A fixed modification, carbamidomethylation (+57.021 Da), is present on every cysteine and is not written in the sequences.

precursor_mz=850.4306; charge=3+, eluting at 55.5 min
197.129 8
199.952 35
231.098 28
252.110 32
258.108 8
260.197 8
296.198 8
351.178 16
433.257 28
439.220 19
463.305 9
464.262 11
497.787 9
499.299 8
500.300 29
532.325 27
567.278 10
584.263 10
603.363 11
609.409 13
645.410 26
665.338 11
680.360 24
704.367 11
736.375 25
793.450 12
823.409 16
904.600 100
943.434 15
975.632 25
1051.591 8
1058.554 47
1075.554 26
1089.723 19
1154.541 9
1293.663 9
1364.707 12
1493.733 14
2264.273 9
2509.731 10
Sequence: LKADEEQELEAEENKLLQYEK
Estimated confidence: high, 90%
Also possible: nothing close
Modified residues: none
Elemental formula: C110H177N27O42
Matched intensity: 18%
Bond coverage: 9 of 20
Protein match: DNA repair protein RecN (recN, A0A0B7GVC1)
Location: 204-224
Explained peaks: {"296.198": "b3-NH3", "439.220": "y3", "567.278": "y4", "680.360": "y5", "793.450": "y6", "943.434": "b8", "1154.541": "y19^2", "1293.663": "y10", "1364.707": "y11", "1493.733": "y12"}

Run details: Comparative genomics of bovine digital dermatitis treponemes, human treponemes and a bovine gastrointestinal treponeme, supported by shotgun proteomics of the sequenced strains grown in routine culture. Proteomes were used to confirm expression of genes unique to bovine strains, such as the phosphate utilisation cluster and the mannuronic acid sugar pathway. Sample details: organism: Treponema phagedenis; material: cell pellet. Digestion of the proteins employed trypsin. The mass spectrometer used for acquisition was Q Exactive.